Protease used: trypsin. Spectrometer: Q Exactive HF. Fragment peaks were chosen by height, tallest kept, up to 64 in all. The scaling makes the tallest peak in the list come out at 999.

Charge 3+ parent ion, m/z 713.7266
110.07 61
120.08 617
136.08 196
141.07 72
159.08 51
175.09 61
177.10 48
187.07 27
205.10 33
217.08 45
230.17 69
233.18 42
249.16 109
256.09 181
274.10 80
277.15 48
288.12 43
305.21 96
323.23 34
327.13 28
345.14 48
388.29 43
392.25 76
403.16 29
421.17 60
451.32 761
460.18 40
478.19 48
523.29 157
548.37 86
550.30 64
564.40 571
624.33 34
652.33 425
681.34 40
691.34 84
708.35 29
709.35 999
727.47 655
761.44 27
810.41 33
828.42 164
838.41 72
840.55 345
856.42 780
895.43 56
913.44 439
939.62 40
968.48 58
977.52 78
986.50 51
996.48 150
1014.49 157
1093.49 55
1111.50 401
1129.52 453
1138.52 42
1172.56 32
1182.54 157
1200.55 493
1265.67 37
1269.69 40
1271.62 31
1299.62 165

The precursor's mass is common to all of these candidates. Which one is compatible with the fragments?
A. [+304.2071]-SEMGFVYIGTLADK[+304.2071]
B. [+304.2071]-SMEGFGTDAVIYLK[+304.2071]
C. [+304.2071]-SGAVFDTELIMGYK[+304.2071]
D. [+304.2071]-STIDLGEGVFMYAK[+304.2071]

The peptide is [+304.2071]-SMEGFGTDAVIYLK[+304.2071] (B). b and y ion matches: 5 for A, 15 for B, 2 for C and 2 for D.

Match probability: 0.99
Ion assignments:
120.08 → Imm-F
136.08 → Imm-Y
141.07 → internal GT-18
159.08 → internal GT
177.10 → internal GF-28
187.07 → internal EG
205.10 → internal GF
217.08 → internal TD
249.16 → internal IY-28
256.09 → internal GTD-18
274.10 → internal GTD
277.15 → internal IY
288.12 → internal TDA
305.21 → whole tag
345.14 → internal GTDA
392.25 → b1
421.17 → internal FGTD
451.32 → y1
523.29 → b2
564.40 → y2
624.33 → a3
652.33 → b3
691.34 → b4-18
709.35 → b4
727.47 → y3
828.42 → a5
838.41 → b5-18
840.55 → y4
856.42 → b5
895.43 → b6-18
913.44 → b6
939.62 → y5
986.50 → a7
996.48 → b7-18
1014.49 → b7
1111.50 → b8-18
1129.52 → b8
1172.56 → a9
1182.54 → b9-18
1200.55 → b9
1271.62 → a10
1299.62 → b10